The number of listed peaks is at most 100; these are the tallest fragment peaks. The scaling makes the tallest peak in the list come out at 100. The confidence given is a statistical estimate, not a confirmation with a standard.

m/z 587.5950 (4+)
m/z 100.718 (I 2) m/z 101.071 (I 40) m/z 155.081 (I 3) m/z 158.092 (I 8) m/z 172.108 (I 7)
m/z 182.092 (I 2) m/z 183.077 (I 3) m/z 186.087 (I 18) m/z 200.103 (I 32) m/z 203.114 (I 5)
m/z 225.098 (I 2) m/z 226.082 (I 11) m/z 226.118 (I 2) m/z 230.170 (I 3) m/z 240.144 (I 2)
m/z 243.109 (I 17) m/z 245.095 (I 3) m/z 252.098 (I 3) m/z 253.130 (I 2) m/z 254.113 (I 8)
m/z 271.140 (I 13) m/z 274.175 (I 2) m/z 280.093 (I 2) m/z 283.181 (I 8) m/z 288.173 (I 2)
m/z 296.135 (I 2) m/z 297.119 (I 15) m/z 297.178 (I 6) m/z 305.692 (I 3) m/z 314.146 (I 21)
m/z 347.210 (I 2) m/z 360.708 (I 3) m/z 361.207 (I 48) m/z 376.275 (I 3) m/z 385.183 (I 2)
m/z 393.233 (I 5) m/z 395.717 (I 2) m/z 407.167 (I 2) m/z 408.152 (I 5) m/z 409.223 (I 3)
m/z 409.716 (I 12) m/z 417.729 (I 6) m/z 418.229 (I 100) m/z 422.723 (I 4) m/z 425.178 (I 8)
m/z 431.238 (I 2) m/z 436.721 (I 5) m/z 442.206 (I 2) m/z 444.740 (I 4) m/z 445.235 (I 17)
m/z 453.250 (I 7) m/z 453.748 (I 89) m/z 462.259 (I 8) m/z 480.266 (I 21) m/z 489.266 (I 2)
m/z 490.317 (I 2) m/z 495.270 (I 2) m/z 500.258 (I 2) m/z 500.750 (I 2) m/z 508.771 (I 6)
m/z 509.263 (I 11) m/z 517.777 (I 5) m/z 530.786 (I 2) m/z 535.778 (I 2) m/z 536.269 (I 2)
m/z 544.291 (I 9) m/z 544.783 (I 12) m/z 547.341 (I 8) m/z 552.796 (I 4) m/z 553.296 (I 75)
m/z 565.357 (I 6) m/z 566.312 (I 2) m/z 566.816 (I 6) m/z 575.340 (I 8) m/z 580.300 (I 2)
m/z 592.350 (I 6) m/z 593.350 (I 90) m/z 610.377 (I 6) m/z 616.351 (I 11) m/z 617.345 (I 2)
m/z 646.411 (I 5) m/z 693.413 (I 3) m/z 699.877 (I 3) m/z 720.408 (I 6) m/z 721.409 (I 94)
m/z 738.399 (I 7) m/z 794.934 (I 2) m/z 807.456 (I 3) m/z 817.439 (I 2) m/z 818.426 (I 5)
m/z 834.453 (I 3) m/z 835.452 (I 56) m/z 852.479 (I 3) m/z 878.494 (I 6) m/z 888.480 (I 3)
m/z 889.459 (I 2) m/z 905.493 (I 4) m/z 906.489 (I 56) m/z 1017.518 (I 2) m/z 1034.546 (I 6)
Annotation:
m/z 230.170: cleaved tag
m/z 274.175: y3++
m/z 376.275: y1
m/z 490.317: y2
m/z 547.341: y3
m/z 566.816: b6++
m/z 616.351: b7++
m/z 646.411: y4
m/z 738.399: b9++
m/z 794.934: b10++
First choice: [TMT6plex]-VK[TMT6plex]DTDDVPM[Oxidation]ILVGNK[TMT6plex]
Confidence in the match: 90%
Modifications: a TMT 6/10/11-plex tag on the N-terminus, a TMT 6/10/11-plex tag on K2, oxidation on M9 and a TMT 6/10/11-plex tag on K15
Precursor error: +3.1 ppm
Matched intensity: 4%
Backbone bonds with an ion: 8 of 14
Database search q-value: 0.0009

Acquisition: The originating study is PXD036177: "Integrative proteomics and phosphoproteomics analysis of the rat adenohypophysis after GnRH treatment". The biological material was derived from Rattus norvegicus. The sample: material: adenohypophysis; multiplexed conditions: negative control and GnRH (gonadorelin) treated. Enzyme: trypsin. Acquired on Q Exactive HF with HCD.